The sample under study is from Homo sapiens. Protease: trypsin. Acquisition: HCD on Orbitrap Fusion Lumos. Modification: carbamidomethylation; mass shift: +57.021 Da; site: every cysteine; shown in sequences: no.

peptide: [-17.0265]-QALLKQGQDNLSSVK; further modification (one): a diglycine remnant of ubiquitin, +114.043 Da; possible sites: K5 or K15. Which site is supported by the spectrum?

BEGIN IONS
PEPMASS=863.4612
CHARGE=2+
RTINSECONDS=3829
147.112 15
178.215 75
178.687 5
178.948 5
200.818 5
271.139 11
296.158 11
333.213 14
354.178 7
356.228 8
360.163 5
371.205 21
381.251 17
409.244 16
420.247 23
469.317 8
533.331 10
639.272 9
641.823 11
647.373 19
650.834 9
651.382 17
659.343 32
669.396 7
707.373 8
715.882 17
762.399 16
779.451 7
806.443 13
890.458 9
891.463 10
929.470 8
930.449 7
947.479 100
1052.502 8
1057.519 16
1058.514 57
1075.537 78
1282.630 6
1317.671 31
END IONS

There is a fit between y(4) at 420.247, b(5) at 651.382 and y(10) at 1075.537 and K5, and none between y(4) at 420.247, b(5) at 651.382 and y(10) at 1075.537 and K15. Assigned site K5: [-17.0265]-QALLK[+114.0429]QGQDNLSSVK.

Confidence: 0.99
Interpreted peaks: [(947.479, "y(9)"), (1075.537, "y(10)"), (1058.514, "y(10)-NH3"), (659.343, "y(11)^2"), (1317.671, "y(11)"), (420.247, "y(4)"), (371.205, "internal K[+114.0429]Q"), (647.373, "y(6)"), (715.882, "y(12)^2"), (651.382, "b(5)"), (381.251, "a(4)"), (409.244, "b(4)"), (1057.519, "y(10)-H2O"), (762.399, "y(7)"), (147.112, "y(1)"), (333.213, "y(3)"), (296.158, "b(3)"), (533.331, "y(5)"), (650.834, "y(11)-NH3^2"), (890.458, "y(8)"), (929.470, "y(9)-H2O"), (356.228, "internal LK[+114.0429]"), (469.317, "internal LLK[+114.0429]"), (707.373, "y(12)-NH3^2"), (930.449, "y(9)-NH3")]